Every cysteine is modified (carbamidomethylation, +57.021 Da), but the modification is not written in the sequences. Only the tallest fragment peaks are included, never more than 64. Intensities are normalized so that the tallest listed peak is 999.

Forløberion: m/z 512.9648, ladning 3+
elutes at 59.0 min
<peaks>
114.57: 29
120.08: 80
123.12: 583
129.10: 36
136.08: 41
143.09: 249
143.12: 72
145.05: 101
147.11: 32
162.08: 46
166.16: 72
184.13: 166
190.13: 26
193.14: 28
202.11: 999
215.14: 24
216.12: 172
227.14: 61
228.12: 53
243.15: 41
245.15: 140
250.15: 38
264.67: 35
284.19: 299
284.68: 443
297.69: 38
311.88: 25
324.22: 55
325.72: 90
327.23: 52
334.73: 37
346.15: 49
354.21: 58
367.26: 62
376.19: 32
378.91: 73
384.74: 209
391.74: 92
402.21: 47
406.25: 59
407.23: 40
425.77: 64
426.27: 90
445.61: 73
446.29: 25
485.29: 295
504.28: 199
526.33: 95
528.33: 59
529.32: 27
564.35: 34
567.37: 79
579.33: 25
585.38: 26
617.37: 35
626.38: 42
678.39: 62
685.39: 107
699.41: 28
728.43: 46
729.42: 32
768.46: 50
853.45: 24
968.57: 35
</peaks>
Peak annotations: 129.10: y1-18, 136.08: immonium Y, 147.11: y1, 354.21: b4, 407.23: y3, 504.28: y4, 564.35: b6, 617.37: y5, 678.39: b7
Candidate: KGPAPLNLEIPPYK (80%)

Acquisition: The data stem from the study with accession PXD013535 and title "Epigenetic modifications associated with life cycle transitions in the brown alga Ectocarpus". Biological source: Ectocarpus siliculosus. Proteins were digested with trypsin. Mass spectrometer Q Exactive HF-X, fragmentation HCD.